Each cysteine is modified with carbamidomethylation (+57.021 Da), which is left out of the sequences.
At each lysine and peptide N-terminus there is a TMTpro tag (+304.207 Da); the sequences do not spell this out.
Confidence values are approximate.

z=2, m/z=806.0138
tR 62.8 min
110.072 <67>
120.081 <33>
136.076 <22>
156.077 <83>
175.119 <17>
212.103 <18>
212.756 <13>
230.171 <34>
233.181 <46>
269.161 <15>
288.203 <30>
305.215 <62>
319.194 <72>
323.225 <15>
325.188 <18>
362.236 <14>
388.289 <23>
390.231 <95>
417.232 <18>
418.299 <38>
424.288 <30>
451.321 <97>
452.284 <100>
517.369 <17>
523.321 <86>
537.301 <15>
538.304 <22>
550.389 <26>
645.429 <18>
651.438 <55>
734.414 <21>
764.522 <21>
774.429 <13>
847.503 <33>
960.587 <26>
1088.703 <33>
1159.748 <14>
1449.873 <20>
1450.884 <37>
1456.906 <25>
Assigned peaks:
m/z 120.081: imm F
m/z 305.215: tag ion
m/z 325.188: int(PNL)
m/z 424.288: a1
m/z 451.321: y1
m/z 452.284: b1
m/z 523.321: b2
m/z 550.389: y2
m/z 651.438: y3
m/z 734.414: b4
m/z 764.522: y4
m/z 847.503: b5
m/z 960.587: b6
m/z 1088.703: y7
m/z 1159.748: y8
Top hit: FAPNLITVK
Estimated confidence: 99%
Lower-ranked matches: none
Chemical formula: C64[13C]14H129N13[15N]4O18 | Precursor mass error: +4.8 ppm | Cleavages seen: 7 of 8 | Precursor neutral mass: 1610.013 Da

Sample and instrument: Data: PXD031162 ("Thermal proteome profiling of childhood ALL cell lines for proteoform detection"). The sample was sourced from Homo sapiens. Sample conditions: material: cells; health: childhood B cell precursor acute lymphoblastic leukemia; extract: soluble protein after heat treatment; fraction: 55. Proteolysis was carried out with trypsin. Tandem mass spectra were obtained on Q Exactive HF by means of HCD fragmentation.